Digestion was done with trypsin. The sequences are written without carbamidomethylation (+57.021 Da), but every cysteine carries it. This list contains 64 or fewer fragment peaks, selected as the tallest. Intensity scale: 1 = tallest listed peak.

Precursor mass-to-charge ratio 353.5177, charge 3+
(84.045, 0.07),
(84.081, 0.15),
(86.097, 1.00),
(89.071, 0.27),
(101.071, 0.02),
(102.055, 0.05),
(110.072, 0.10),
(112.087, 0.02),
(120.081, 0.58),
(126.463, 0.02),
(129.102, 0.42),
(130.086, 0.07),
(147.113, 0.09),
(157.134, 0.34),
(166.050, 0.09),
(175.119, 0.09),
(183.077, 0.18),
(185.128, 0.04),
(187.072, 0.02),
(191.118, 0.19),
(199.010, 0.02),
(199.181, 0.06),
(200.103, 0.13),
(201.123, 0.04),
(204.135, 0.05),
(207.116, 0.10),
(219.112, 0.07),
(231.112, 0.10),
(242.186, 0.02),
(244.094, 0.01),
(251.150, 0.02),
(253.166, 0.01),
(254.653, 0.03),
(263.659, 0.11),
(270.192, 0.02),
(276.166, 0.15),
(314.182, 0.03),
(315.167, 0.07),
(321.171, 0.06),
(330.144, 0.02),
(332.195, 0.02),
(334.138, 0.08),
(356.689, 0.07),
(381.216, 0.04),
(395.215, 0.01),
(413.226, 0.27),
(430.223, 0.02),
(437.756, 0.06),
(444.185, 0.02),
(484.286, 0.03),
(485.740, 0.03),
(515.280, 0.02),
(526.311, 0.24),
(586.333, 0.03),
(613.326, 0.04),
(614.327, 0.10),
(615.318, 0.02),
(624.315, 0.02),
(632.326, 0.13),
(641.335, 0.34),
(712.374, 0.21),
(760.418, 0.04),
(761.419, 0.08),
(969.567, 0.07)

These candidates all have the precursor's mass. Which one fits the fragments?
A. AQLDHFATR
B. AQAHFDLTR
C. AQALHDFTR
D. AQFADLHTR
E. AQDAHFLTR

Answer: D
Looking at matched b and y ions, we get 4 for A, 4 for B, 4 for C, 12 for D and 4 for E.

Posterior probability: 0.99
Peak assignments: [(175.12, "y1"), (276.17, "y2"), (413.23, "y3"), (207.12, "y3^2+"), (526.31, "y4"), (263.66, "y4^2+"), (641.34, "y5"), (321.17, "y5^2+"), (712.37, "y6"), (356.69, "y6^2+"), (430.22, "y7^2+"), (200.10, "b2"), (395.22, "y3-18"), (254.65, "y4-18^2+"), (624.32, "y5-17"), (485.74, "y8-17^2+"), (183.08, "b2-17"), (330.14, "b3-17"), (187.07, "int. AD"), (191.12, "int. FA-28"), (219.11, "int. FA"), (251.15, "int. LH"), (334.14, "int. FAD"), (84.05, "imm Q-17"), (86.10, "imm L/I"), (101.07, "imm Q"), (110.07, "imm H"), (112.09, "imm R-17"), (120.08, "imm F")]